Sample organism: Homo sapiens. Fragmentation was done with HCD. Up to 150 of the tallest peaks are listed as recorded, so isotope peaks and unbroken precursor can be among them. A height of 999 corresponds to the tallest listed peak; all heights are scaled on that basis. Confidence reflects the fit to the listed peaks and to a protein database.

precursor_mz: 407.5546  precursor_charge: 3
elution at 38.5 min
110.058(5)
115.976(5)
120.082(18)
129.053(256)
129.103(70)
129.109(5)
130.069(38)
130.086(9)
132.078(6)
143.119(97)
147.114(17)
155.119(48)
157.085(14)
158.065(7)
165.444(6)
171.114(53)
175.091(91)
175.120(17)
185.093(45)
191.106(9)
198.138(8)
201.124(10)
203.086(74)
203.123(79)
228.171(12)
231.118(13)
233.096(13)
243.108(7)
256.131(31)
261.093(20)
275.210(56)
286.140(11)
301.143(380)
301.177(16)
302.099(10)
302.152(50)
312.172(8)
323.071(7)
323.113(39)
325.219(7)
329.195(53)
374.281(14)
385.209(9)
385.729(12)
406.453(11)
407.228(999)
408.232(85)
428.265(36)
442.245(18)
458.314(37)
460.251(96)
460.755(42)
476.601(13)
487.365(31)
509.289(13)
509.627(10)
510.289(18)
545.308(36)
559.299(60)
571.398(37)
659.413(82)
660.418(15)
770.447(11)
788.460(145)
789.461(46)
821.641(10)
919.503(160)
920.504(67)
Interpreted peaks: 147.114 y(1) +K, 275.210 y(2) +K, 374.281 y(3) +V, 487.365 y(4) +L, 659.413 y(6) +GD, 788.460 y(7) +E, 919.503 y(8) +M, 460.251 y(8)++, 545.308 y(10)++ +AV, 203.086 b(2) +MA, 302.152 b(3) +V, 129.103 y(1)-H2O, 130.086 y(1)-NH3, 770.447 y(7)-H2O, 385.729 y(7)-H2O++, 175.091 a(2), 286.140 internal-GDL, 302.099 internal-EGD, 385.209 internal-GDLV, 460.755 y(8)++ isotope, 660.418 y(6) isotope, 789.461 y(7) isotope, 920.504 y(8) isotope
ID: MAVMEGDLVKK 99%
Elemental formula: C52H93N13O16S2 | Calculated monoisotopic mass: 1219.6305 Da | Precursor error: +9.4 ppm | Source protein: Rho GTPase-activating protein 17 (ARHGAP17, Q68EM7) | Residues: 485-495 | Precursor neutral mass: 1219.642 Da | Stretches of unproven order: G6-D7